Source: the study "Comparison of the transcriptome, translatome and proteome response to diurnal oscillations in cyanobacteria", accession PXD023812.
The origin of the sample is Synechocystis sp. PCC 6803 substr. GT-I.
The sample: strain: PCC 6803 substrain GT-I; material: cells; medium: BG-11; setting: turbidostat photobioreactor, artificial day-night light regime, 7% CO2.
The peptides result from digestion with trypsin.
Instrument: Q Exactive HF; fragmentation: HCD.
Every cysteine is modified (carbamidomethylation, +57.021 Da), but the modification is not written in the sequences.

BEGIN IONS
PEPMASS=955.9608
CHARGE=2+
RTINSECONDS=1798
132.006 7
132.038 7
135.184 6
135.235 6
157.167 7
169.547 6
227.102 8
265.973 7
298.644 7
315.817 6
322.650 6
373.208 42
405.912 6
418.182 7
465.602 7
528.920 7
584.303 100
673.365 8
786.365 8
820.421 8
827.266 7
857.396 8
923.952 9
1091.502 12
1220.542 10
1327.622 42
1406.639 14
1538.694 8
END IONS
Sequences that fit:
#1 KTFQSVEAYASDPNPEK	90%
Calculated mass: 1909.9058 Da; Mass error: +0.7 ppm; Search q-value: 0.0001; Observed mass: 1909.907 Da; Residues the ladder does not order: K1-Q4, S5-V6, A8-Y9, S11-D12, P13-N14, P15-K17
Identified fragments: 227.102 is int PE | 373.208 is y(3) | 584.303 is y(5) | 673.365 is b(6)-H2O | 786.365 is y(7) | 820.421 is b(7) | 857.396 is y(8) | 1091.502 is y(10) | 1220.542 is y(11) | 1327.622 is b(12) | 1406.639 is y(13) | 1538.694 is b(14)